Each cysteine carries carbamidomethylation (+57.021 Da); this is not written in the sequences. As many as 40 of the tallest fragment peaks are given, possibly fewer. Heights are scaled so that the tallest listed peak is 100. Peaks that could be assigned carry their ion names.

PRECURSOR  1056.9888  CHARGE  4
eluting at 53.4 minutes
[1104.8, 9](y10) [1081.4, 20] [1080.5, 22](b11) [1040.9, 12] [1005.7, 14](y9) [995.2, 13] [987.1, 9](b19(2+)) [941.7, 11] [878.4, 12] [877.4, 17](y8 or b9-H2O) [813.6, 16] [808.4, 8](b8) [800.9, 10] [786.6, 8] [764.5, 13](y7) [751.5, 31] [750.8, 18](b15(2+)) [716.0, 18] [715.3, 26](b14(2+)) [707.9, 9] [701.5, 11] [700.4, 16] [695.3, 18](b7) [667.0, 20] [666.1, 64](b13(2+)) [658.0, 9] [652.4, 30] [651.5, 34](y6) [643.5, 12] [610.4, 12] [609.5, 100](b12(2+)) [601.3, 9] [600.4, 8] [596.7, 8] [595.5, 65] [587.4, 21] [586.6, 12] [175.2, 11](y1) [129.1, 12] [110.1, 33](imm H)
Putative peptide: CGSGPVHISGQHLVAVEEDAESEDEDEEDVKLLGM(+15.99)SGKR
How sure: 90%
Explained intensity: 49%
Cleavages seen: 13 of 38
Precursor neutral mass: 4223.926 Da

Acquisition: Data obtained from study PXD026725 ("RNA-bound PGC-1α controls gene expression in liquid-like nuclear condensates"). The sample was taken from Mus musculus. The study asks how the C-terminal domain of the transcriptional coactivator PGC-1α binds RNA and assembles protein complexes in muscle cells. Recombinant His-tagged PGC-1α CTD was used to pull down interacting proteins from C2C12 myotube nuclear extracts, with or without RNase treatment, against no-bait controls; TMT proteomics was also performed. Digestion protease: trypsin. The fragment scans are low resolution (about ±0.5 m/z).